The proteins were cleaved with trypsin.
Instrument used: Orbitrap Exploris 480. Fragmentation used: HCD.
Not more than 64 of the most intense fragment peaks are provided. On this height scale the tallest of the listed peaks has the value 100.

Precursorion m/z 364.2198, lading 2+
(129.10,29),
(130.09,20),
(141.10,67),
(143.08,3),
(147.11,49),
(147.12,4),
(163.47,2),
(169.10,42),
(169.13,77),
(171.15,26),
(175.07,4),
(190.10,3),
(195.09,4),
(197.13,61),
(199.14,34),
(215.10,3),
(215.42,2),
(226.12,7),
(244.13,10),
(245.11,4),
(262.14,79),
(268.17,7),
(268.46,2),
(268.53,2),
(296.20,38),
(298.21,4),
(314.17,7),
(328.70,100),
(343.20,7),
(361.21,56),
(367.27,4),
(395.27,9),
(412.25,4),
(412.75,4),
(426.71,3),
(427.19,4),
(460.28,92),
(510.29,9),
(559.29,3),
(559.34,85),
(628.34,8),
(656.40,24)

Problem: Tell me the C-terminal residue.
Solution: Lysine [K].

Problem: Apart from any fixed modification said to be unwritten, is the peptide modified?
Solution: No, there is none to report.

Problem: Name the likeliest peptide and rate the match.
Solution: APVVVDK
Confidence: 99%

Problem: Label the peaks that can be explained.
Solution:
y1	147.11
y2	262.14
y3	361.21
y4	460.28
y5	559.34
y6	656.40
y6++	328.70
b2	169.10
b3	268.17
y1-H2O	129.10
y1-NH3	130.09
y2-H2O	244.13
y2-NH3	245.11
y3-H2O	343.20
a2	141.10
int. PV-CO	169.13
int. VV-CO	171.15
int. PV	197.13
int. VV	199.14
int. VD	215.10
int. PVV	296.20
int. VVV	298.21
int. VVD	314.17
int. PVVV	395.27
int. PVVVD	510.29

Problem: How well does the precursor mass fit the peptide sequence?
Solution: The m/z should be 364.2211 in theory, so the error is -3.5 ppm.

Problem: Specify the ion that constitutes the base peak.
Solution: m/z 328.70, ion y6++, the last 6 residues (PVVVDK), charge 2+.

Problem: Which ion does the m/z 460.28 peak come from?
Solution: The m/z 460.28 peak is y4, meaning the last 4 residues (VVDK), charge 1+.